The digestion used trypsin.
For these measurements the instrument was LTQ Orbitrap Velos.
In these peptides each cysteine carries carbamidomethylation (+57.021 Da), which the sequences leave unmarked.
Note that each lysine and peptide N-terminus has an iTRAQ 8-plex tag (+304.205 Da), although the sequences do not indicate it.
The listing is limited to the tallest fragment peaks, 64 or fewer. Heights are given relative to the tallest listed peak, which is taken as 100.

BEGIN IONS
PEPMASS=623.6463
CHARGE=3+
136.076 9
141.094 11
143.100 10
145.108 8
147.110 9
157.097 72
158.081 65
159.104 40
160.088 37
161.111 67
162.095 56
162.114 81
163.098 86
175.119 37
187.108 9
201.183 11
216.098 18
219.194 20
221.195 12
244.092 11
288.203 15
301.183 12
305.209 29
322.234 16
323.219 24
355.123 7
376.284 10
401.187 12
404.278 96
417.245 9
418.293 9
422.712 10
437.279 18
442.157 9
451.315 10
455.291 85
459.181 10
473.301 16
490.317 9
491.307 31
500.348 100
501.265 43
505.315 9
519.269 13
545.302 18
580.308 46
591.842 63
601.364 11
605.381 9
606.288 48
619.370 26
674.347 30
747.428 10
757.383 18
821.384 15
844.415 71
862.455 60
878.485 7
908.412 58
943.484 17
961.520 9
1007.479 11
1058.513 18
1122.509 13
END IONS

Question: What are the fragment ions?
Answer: 175.119 [y1]; 288.203 [y2]; 417.245 [y3]; 545.302 [y4]; 674.347 [y5]; 821.384 [y6]; 908.412 [y7]; 1007.479 [y8]; 1122.509 [y9]; 404.278 [b1]; 491.307 [b2]; 619.370 [b3]; 747.428 [b4]; 862.455 [b5]; 961.520 [b6]; 757.383 [y6-CH4SO]; 844.415 [y7-CH4SO]; 943.484 [y8-CH4SO]; 1058.513 [y9-CH4SO]; 473.301 [b2-H2O]; 601.364 [b3-H2O]; 376.284 [a1]; 459.181 [int(SQQD)]

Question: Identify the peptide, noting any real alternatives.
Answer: VSQQDVSM[Oxidation]EQELR
Conf.: very strong, 99%

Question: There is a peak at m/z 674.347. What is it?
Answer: m/z 674.347 is identified as y5, representing the last 5 residues (EQELR), charge 1+.

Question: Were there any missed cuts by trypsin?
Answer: No.

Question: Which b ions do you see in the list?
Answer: b1, b2, b3, b4, b5 and b6.